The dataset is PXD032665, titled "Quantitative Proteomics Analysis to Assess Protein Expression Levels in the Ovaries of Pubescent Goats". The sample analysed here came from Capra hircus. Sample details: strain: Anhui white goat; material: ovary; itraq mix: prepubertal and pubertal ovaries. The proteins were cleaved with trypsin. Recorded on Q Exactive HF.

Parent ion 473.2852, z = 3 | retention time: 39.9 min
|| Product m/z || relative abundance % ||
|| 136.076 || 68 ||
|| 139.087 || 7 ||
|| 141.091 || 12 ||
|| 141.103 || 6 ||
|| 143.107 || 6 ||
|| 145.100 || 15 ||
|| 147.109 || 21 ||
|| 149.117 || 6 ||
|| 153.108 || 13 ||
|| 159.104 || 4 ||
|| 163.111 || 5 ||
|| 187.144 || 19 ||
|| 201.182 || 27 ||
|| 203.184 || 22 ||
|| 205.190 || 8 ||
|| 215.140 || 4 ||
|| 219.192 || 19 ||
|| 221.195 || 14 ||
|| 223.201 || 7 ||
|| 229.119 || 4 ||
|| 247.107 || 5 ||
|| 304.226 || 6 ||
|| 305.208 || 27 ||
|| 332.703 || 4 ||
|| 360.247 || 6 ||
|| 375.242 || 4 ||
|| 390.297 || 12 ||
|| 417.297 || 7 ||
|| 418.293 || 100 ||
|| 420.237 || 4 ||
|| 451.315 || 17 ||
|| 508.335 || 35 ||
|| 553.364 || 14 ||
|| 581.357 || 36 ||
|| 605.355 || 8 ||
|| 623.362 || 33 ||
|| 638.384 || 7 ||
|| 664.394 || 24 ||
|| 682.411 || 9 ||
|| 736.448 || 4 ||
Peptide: [+304.2054]-LYTLDGK[+304.2054]
Probability: 0.99
Modifications: an iTRAQ 8-plex tag on the N-terminus and an iTRAQ 8-plex tag on K7 | Theoretical neutral mass: 1416.8438 Da | Precursor error: -7.1 ppm | Intensity explained: 64% | Neutral mass: 1416.834 Da
Labelled peaks:
* 136.076 = immonium Y
* 187.144 = internal TL-CO
* 215.140 = internal TL
* 229.119 = internal LD
* 305.208 = intact tag
* 390.297 = a1
* 418.293 = b1
* 451.315 = y1
* 508.335 = y2
* 553.364 = a2
* 581.357 = b2
* 605.355 = y3-H2O
* 623.362 = y3
* 664.394 = b3-H2O
* 682.411 = b3
* 736.448 = y4